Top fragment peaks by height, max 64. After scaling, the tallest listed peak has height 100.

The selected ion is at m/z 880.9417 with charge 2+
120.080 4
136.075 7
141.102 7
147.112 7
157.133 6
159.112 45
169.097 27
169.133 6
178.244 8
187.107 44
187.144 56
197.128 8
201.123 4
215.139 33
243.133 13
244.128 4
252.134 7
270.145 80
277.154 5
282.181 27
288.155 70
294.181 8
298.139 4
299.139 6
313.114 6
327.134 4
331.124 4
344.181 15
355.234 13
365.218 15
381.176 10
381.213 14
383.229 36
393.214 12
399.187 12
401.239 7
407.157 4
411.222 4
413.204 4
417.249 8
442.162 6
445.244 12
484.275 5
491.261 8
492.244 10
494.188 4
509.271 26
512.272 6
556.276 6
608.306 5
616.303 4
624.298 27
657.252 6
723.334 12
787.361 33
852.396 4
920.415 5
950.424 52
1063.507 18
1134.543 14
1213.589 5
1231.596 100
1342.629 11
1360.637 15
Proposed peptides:
#1 SVTIEPAIYYDQSFK, probability 99%
Chemical formula: C82H121N17O26; Theoretical neutral mass: 1759.8669 Da; Precursor error: +1.1 ppm; Intensity explained: 87%; Bond coverage: 13 of 14; Order taken from the database: S1-V2
Assignments: 120.080 = imm F; 136.075 = imm Y; 147.112 = y(1); 159.112 = a(2); 169.097 = b(2)-H2O; 187.107 = b(2); 187.144 = int(TI-CO); 197.128 = int(TI-H2O); 201.123 = int(VT); 215.139 = int(TI); 243.133 = int(IE); 270.145 = b(3)-H2O; 277.154 = y(2)-NH3; 282.181 = int(PAI); 288.155 = b(3); 294.181 = y(2); 298.139 = int(EPA); 299.139 = int(YY-CO); 313.114 = int(DQS-H2O); 327.134 = int(YY); 331.124 = int(DQS); 344.181 = int(TIE); 381.213 = y(3); 383.229 = b(4)-H2O; 401.239 = b(4); 407.157 = int(YDQ); 411.222 = int(IEPA); 442.162 = int(YYD); 445.244 = int(PAIY); 491.261 = y(4)-H2O; 492.244 = y(4)-NH3; 494.188 = int(YDQS); 509.271 = y(4); 512.272 = b(5)-H2O; 608.306 = int(PAIYY); 616.303 = y(10) 2+; 624.298 = y(5); 723.334 = int(PAIYYD); 787.361 = y(6); 950.424 = y(7); 1063.507 = y(8); 1134.543 = y(9); 1213.589 = y(10)-H2O; 1231.596 = y(10); 1342.629 = y(11)-H2O; 1360.637 = y(11)

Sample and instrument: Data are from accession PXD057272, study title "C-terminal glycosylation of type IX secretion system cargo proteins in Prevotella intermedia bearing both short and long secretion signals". The sample originates from Prevotella intermedia ATCC 25611 = DSM 20706. enzyme=trypsin. Acquired on Orbitrap Fusion Lumos.